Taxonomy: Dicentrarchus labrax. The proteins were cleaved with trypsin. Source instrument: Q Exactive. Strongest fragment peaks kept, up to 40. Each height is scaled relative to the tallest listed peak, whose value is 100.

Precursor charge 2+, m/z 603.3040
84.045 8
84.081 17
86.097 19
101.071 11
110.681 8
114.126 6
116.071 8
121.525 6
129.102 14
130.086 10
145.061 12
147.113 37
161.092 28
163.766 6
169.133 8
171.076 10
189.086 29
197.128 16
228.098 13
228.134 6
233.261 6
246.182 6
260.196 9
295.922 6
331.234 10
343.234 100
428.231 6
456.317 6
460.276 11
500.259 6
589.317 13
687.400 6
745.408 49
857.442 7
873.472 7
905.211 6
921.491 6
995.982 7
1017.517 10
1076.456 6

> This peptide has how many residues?
It has 12 residues.

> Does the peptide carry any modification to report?
No.

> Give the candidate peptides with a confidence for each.
TSGSQGVEEALK [firm]

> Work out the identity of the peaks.
745.408: y7
147.113: y1
189.086: b2
161.092: a2
86.097: immonium L/I
84.081: immonium K-NH3
129.102: y1-H2O
228.098: b3-H2O
589.317: y5
145.061: int. SG
460.276: y4
101.071: immonium Q
171.076: b2-H2O
331.234: y3
1017.517: y10
130.086: y1-NH3
260.196: y2
84.045: immonium E-H2O
873.472: y8
428.231: y8-H2O++
500.259: y10-H2O++